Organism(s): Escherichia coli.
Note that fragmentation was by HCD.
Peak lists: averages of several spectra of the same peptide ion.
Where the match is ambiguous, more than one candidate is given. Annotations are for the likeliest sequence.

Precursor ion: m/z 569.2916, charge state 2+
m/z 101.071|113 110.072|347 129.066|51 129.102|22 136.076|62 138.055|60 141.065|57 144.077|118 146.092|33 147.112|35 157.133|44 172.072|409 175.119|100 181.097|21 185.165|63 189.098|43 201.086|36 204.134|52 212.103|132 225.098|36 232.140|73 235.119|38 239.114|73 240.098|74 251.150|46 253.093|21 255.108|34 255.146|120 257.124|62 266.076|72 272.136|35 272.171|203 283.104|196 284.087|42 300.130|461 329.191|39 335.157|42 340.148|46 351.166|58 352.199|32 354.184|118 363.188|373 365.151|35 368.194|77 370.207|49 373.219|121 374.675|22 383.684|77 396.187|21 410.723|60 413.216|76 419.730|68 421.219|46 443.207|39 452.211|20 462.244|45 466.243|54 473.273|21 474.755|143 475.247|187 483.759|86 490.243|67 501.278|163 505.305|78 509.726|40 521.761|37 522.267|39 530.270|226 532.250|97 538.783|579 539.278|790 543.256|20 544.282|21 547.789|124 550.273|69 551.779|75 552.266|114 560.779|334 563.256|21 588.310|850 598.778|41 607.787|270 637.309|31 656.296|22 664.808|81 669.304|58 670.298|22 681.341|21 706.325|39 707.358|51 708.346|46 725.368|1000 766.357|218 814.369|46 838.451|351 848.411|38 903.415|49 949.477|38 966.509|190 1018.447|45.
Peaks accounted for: 101.071 (Q immonium); 110.072 (H immonium); 144.077 (a(1)); 172.072 (b(1)); 175.119 (y(1)); 225.098 (internal HS); 251.150 (internal LH); 255.146 (y(2)-NH3); 272.136 (a(2)); 272.171 (y(2)); 283.104 (b(2)-NH3); 300.130 (b(2)); 354.184 (y(6)-H2O²⁺); 363.188 (y(6)²⁺); 373.219 (y(3)); 374.675 (b(6)-NH3²⁺); 396.187 (b(3)-NH3); 410.723 (y(7)-H2O²⁺); 413.216 (b(3)); 419.730 (y(7)²⁺); 466.243 (internal QLHS); 474.755 (y(8)-H2O²⁺); 475.247 (y(8)-NH3²⁺); 483.759 (y(8)²⁺); 501.278 (y(4)); 550.273 (b(4)); 560.779 (precursor-NH3²⁺); 588.310 (y(5)); 637.309 (b(5)); 707.358 (y(6)-H2O); 708.346 (y(6)-NH3); 725.368 (y(6)); 838.451 (y(7)); 949.477 (y(8)-NH3); 966.509 (y(8))
Sequences that fit:
1) [Carbamyl]-QQLHSQTPR	high
Modified residues: carbamylation on the N-terminus; Calculated monoisotopic mass: 1136.5687 Da; Backbone bonds with an ion: 8 of 8; Protein: Exoribonuclease 2 (rnb, P30850); Stretches of unproven order: none